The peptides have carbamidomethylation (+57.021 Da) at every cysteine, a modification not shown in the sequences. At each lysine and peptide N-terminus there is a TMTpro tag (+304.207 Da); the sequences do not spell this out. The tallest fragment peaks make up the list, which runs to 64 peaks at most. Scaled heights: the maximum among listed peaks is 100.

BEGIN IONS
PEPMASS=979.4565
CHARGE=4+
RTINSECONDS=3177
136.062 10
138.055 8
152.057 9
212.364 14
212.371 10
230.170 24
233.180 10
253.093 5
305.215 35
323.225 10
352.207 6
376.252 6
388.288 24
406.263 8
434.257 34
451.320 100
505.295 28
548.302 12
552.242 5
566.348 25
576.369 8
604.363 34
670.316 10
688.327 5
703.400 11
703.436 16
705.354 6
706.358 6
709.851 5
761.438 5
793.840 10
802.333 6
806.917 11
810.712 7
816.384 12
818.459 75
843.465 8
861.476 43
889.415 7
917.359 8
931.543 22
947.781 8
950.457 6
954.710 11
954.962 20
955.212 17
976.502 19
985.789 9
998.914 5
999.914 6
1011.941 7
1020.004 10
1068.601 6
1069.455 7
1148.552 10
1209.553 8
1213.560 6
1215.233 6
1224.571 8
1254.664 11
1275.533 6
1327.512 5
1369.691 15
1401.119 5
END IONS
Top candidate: EAVVDLHADDSRIS(+79.97)EDETERNGDDGTHDK selected as M+1, probability 80%; else EAVVDLHADDS(+79.97)RISEDETERNGDDGTHDK selected as M+1, probability 15%
The site of the modification is ambiguous.
Protein match: Apoptotic chromatin condensation inducer in the nucleus (Acin1, Q9JIX8)
Protein positions: 885-913
Organism: Mus musculus
Matched peaks, assuming the first:
mz,ion
451.320,y1
818.459,b5
861.476,y5
305.215,intact tag
434.257,b1
604.363,b3
505.295,b2
566.348,y2
931.543,b6
954.962,precursor-H3PO4^4 13C
976.502,y6
955.212,precursor-H3PO4^4 13C2
703.436,b4
1369.691,b10
816.384,y12-NH3^2
806.917,b12^2
954.710,precursor-H3PO4^4
1254.664,b9
703.400,y3
1148.552,y8
1020.004,b16-H3PO4^2
843.465,y5-H2O
576.369,a3
406.263,a1
889.415,y13^2
1068.601,b7
352.207,y3^2
709.851,y10^2
253.093,internal-HD

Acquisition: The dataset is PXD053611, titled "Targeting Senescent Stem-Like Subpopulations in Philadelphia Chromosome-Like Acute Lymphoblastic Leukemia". The sample material stems from Mus musculus. The study looks for mechanisms of therapeutic escape in CRLF2-rearranged Ph-like acute lymphoblastic leukemia patient-derived xenografts treated in vivo with the JAK inhibitor ruxolitinib. Leukemia cells harvested at five treatment timepoints from two xenograft models were combined in one TMT16 phosphoproteomics pool. The pool was fractionated, and each run is one fraction. Sample conditions: run type: fraction series; material: leukemia cells from xenograft; health: CRLF2-rearranged Ph-like B-cell acute lymphoblastic leukemia; treatment: ruxolitinib in vivo; extract: TiO2 phosphopeptide enrichment; mixed channels: ruxolitinib 0, 3, 7, 28, 56 days in two xenograft models; fraction: 11. Enzyme: trypsin. Measured on Q Exactive HF (HCD).